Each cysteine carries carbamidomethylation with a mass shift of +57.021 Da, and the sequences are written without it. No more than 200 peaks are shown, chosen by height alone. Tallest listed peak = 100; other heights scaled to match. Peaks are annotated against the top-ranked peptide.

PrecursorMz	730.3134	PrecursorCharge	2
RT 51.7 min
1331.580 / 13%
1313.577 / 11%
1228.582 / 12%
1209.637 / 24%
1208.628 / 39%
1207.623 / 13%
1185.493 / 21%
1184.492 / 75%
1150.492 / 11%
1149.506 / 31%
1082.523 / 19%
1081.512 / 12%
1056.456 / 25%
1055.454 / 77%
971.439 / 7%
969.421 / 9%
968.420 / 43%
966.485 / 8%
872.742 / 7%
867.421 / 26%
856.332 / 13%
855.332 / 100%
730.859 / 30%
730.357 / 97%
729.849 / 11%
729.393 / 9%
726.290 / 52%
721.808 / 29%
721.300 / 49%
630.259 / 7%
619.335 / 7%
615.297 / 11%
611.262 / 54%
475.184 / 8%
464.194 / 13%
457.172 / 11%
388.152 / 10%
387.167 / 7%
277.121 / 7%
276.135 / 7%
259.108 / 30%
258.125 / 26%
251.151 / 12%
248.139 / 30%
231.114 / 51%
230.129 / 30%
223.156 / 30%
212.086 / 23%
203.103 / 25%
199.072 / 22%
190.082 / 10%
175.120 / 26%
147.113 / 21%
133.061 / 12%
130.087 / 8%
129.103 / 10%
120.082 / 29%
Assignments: 855.332: y6 | 1055.454: y8 | 1184.492: y9 | 611.262: y4 | 726.290: y5 | 968.420: y7 | 248.139: a2 | 259.108: b2-NH3 | 120.082: imm(F) | 175.120: y1 | 258.125: b2-H2O | 1056.456: y8 iso1 | 1185.493: y9 iso1 | 464.194: y3 | 856.332: y6 iso1 | 388.152: b3-NH3 | 969.421: y7 iso1 | 475.184: b4-NH3 | 277.121: internal-FE | 276.135: b2 | 387.167: b3-H2O
Proposed sequence: QFESLEDFCER
ID confidence: 0.99
Modified residues: only the fixed ones; Formula: C62H90N16O23S; Calculated mass: 1458.6085 Da; Error: +2.5 ppm; Intensity explained: 47%; Bonds covered: 8 of 10; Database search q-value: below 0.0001; Protein's organism: Brucella abortus; Precursor neutral mass: 1458.612 Da

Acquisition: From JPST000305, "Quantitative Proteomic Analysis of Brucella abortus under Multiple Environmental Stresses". The sample originates from Brucella abortus. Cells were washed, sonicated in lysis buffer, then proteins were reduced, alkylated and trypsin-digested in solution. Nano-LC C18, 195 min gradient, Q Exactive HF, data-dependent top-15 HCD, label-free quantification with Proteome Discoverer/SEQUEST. Recorded for this sample: strain: 104-M; material: cells. Proteins were proteolysed with trypsin.